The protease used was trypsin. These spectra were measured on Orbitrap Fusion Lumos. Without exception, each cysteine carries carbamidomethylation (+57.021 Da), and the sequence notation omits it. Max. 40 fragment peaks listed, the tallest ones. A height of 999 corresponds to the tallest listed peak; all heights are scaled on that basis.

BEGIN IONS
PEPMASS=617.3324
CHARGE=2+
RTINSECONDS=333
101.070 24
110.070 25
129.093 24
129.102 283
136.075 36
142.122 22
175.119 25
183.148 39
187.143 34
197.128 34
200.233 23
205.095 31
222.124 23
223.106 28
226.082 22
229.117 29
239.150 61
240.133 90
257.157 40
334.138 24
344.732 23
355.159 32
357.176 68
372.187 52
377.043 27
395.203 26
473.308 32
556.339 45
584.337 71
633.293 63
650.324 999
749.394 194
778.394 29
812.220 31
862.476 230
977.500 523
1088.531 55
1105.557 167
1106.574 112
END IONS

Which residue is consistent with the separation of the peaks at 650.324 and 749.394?
The interval measures 99.070 and matches valine (V), residue mass 99.068.

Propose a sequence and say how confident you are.
KQDLVPGTGYR (very high, 99%)

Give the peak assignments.
- y1, 175.119
- y3, 395.203
- y6, 650.324
- y7, 749.394
- y8, 862.476
- y9, 977.500
- y10, 1105.557
- b2, 257.157
- b3, 372.187
- b5, 584.337
- y6-NH3, 633.293
- y10-NH3, 1088.531
- b2-H2O, 239.150
- b2-NH3, 240.133
- b3-NH3, 355.159
- internal VP, 197.128
- internal DL, 229.117
- internal QDL, 357.176
- imm(Q), 101.070
- imm(Y), 136.075

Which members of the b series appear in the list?
b2, b3 and b5.